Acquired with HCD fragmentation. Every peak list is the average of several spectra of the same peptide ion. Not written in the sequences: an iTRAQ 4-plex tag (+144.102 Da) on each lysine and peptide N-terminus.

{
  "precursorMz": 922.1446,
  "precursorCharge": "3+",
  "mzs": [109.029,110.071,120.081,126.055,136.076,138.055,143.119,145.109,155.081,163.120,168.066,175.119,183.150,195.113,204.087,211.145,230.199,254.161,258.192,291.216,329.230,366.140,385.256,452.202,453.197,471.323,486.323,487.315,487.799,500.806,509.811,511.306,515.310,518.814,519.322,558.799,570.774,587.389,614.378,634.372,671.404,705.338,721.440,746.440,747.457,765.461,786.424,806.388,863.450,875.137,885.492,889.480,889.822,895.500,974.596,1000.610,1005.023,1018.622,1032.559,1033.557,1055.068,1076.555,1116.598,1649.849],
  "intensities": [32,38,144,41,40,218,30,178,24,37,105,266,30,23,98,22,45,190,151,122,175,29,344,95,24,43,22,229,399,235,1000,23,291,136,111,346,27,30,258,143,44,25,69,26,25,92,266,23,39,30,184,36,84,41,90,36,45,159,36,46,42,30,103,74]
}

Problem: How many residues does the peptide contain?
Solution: Peptide length = 23 residues.

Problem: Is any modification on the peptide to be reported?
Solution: Yes, record phosphorylation on S20.

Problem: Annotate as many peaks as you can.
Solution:
509.811,y9-H3PO4++
558.799,y9++
385.256,y3
515.310,b3
175.119,y1
786.424,b6
614.378,b4
487.315,a3
254.161,PR internal
885.492,b7
145.109,intact tag
329.230,b2
1018.622,y9-H3PO4
258.192,b1
120.081,imm(F)
1116.598,y9
765.461,y7-H3PO4
889.822,parent-H3PO4+++ iso1
1033.557,b8 iso1
230.199,a1
671.404,b5
863.450,y7
1032.559,b8
889.480,parent-H3PO4+++
183.150,PL-CO internal
211.145,PL internal

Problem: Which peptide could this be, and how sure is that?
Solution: LAWVGDVFTTTPTDPRPLTS(ph)PLR, fairly high, 95%

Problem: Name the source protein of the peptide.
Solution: Protein PRRC2A (Prrc2a, Q7TSC1), residues 789 to 811.